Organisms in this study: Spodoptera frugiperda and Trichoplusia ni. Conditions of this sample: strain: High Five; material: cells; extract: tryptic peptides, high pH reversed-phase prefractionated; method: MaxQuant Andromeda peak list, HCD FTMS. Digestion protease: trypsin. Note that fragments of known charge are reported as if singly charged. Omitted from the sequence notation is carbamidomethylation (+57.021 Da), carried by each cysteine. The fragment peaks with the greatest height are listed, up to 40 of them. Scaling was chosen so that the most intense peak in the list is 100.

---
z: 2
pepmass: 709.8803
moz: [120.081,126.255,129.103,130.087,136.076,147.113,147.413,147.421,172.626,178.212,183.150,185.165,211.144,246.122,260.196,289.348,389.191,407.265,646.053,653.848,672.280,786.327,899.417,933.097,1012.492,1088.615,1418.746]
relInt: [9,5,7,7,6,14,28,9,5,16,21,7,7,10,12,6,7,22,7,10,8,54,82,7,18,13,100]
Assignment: NEQETPSLLFLK 85% or DLPTLKDNDFIK 10%
Another sequence also explains some of the peaks.
Precursor mass error: +0.5 ppm | Share of listed intensity explained: 65% | Cleavages seen: 5 of 11 | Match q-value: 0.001 | Source protein: SFRICE_034941 (SFRICE_034941, A0A2H1WQQ8) | Residues: 4-15 | Taxon: Spodoptera frugiperda | Residues the ladder does not order: N1-S7
What each peak is, taking the likeliest candidate: 147.113 [y1], 260.196 [y2], 407.265 [y3], 786.327 [b7], 899.417 [b8], 1012.492 [b9], 129.103 [y1-H2O], 130.087 [y1-NH3], 1418.746 [prec], 120.081 [imm. F]